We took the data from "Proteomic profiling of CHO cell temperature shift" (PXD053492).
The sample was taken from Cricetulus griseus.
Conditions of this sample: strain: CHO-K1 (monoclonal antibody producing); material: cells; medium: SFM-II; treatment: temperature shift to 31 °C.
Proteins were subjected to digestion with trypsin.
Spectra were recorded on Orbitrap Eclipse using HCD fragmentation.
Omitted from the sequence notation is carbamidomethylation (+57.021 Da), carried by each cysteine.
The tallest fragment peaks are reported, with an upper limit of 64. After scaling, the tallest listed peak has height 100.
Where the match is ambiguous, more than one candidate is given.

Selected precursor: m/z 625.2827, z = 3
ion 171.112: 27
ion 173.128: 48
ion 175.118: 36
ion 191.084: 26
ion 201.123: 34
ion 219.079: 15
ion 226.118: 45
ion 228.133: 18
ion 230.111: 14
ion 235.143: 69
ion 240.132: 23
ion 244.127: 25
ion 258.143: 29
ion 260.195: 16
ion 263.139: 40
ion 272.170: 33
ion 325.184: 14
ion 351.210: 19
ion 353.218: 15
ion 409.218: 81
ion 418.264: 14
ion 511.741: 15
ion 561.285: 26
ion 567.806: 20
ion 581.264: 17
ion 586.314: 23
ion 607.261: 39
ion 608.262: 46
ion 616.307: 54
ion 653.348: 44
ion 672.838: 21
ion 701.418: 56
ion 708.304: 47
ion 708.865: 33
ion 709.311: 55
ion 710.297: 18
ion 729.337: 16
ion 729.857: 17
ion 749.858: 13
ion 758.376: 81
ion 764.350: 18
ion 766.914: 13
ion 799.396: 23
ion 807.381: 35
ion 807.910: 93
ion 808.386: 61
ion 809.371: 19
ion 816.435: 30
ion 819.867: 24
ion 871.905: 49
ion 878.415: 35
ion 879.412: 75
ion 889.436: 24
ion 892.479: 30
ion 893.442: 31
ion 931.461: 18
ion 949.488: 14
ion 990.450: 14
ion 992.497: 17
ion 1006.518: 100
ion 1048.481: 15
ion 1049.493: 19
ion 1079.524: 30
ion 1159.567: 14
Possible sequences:
1. MSQACHEVDDPSVTGLK, 99%
Elemental formula: C76H124N22O29S2; Share of listed intensity explained: 16%; Bonds covered: 9 of 16; Residues whose order the peaks leave open: A4-H6, E7-V8, P11-V13, T14-G15, L16-K17
Marked peaks: 260.20 [y2 +LK] | 418.26 [y4 +TG] | 701.42 [y7 +PSV] | 351.21 [y7^2+] | 816.44 [y8 +D] | 931.46 [y9 +D] | 1159.57 [y11 +EV] | 764.35 [y14^2+ +ACH] | 871.91 [y16^2+ +SQ] | 219.08 [b2 +MS] | 201.12 [y4-17^2+] | 819.87 [y15-17^2+] | 191.08 [a2]